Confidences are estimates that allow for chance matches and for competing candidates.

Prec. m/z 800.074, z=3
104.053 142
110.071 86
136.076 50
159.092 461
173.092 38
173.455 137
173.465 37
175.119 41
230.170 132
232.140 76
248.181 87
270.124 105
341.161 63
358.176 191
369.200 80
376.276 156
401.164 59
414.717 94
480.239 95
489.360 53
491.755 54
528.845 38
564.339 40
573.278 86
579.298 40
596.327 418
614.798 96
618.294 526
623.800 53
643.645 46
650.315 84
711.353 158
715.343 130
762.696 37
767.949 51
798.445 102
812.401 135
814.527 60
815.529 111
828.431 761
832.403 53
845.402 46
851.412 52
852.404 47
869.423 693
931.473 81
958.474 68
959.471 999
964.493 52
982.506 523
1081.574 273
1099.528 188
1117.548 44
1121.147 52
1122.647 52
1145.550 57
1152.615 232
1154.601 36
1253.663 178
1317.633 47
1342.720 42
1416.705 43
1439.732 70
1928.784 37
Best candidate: [TMT6plex]-DASDPLMWTAVIGTN[Deamidated]NIHGR - 0.99
Mods: a TMT 6/10/11-plex tag on the N-terminus and deamidation on N15 | Chemical formula: C101[13C]4H165N28[15N]O33S | Calculated mass: 2397.1950 Da | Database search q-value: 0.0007 | Species: Homo sapiens | Measured neutral mass: 2397.200 Da
Interpreted peaks:
m/z 104.053: immonium M
m/z 110.071: immonium H
m/z 159.092: immonium W
m/z 173.092: TA internal
m/z 175.119: y1
m/z 230.170: cleaved tag
m/z 232.140: y2
m/z 369.200: y3
m/z 491.755: y9++
m/z 579.298: y5-NH3
m/z 596.327: y5
m/z 618.294: b4
m/z 711.353: y6
m/z 715.343: b5
m/z 812.401: y7
m/z 828.431: b6
m/z 851.412: y8-H2O
m/z 852.404: y8-NH3
m/z 869.423: y8
m/z 931.473: a7
m/z 959.471: b7
m/z 964.493: y9-H2O
m/z 982.506: y9
m/z 1081.574: y10
m/z 1117.548: a8
m/z 1145.550: b8
m/z 1152.615: y11
m/z 1253.663: y12
m/z 1317.633: b10
m/z 1416.705: b11
m/z 1439.732: y13

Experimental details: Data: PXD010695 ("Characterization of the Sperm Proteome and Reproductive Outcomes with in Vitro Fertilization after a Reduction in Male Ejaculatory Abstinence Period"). Source species: Homo sapiens. The proteins were cleaved with trypsin. The measurements used Orbitrap Fusion as the mass spectrometer and HCD for fragmentation.